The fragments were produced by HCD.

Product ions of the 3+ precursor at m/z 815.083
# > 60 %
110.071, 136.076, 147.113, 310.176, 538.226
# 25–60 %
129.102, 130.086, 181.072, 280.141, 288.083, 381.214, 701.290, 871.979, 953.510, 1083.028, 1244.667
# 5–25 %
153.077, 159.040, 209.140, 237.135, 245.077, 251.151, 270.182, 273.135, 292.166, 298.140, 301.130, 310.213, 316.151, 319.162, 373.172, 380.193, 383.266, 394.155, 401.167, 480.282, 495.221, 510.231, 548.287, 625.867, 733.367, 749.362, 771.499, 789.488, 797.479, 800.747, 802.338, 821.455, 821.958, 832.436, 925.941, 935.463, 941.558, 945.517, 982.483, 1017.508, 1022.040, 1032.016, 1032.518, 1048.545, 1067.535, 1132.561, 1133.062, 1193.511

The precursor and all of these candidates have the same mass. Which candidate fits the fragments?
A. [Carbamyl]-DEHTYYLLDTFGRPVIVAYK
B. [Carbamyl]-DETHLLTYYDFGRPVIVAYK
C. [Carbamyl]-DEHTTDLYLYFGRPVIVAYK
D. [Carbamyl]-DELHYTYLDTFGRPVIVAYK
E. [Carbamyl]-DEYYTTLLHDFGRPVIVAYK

Answer: D ([Carbamyl]-DELHYTYLDTFGRPVIVAYK). Matched fragment ions of the b and y series: 13 for A, 11 for B, 11 for C, 21 for D and 11 for E.

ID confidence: firm
Peak assignments: 110.071 imm. H | 310.176 y2 | 147.113 y1 | 136.076 imm. Y | 538.226 b4 | 288.083 b2 | 129.102 y1-H2O | 953.510 y16²⁺ | 381.214 y3 | 130.086 y1-NH3 | 871.979 y15²⁺ | 701.290 b5 | 625.867 y11²⁺ | 159.040 b1 | 301.130 internal-HY | 1022.040 y17²⁺ | 1067.535 b18²⁺ | 383.266 internal-VIVA | 510.231 a4 | 1032.518 b17²⁺+i | 480.282 y4 | 982.483 b16²⁺ | 802.338 b6 | 821.958 y14²⁺+i | 401.167 b3 | 1032.016 b17²⁺ | 292.166 y2-H2O | 251.151 internal-LH | 1193.511 b9 | 380.193 internal-ELH | 789.488 y7 | 273.135 internal-HY-CO | 925.941 b15²⁺ | 821.455 y14²⁺ | 373.172 a3 | 310.213 internal-PVI